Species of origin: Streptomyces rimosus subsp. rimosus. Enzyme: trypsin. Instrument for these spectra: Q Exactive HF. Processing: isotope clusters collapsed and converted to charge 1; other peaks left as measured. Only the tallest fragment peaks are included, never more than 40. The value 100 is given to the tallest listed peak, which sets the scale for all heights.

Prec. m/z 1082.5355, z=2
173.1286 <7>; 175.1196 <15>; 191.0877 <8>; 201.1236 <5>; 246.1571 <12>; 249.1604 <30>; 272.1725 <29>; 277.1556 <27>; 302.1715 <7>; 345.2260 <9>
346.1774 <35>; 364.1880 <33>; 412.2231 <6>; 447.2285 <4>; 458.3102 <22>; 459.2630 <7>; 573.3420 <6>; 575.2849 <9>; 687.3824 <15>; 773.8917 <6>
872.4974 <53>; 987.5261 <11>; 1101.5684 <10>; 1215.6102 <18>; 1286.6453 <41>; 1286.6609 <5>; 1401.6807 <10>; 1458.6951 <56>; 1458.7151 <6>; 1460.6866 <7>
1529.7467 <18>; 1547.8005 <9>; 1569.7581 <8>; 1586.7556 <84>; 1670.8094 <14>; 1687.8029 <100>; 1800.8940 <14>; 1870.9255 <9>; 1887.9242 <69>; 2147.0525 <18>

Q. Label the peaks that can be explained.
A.
173.1286	IS-CO internal
175.1196	y1
201.1236	IS internal
246.1571	y2
249.1604	a2
277.1556	b2
302.1715	SIT internal
345.2260	y3
346.1774	b3-H2O
364.1880	b3
458.3102	y4
459.2630	b4-H2O
573.3420	y5
687.3824	y6
872.4974	y8
987.5261	y9
1101.5684	y10
1215.6102	y11
1286.6453	y12
1401.6807	y13
1458.6951	y14
1529.7467	y15
1586.7556	y16
1687.8029	y17
1800.8940	y18
1887.9242	y19

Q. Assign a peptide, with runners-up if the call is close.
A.
1. YISITGAGDANNDGKNDLVAR (confidence 99%)

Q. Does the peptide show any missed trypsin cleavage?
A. The missed-cleavage count is 1, with no cut after K15.

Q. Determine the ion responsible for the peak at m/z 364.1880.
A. Ion b3 is the peak at m/z 364.1880: the first 3 residues (YIS), charge 1+.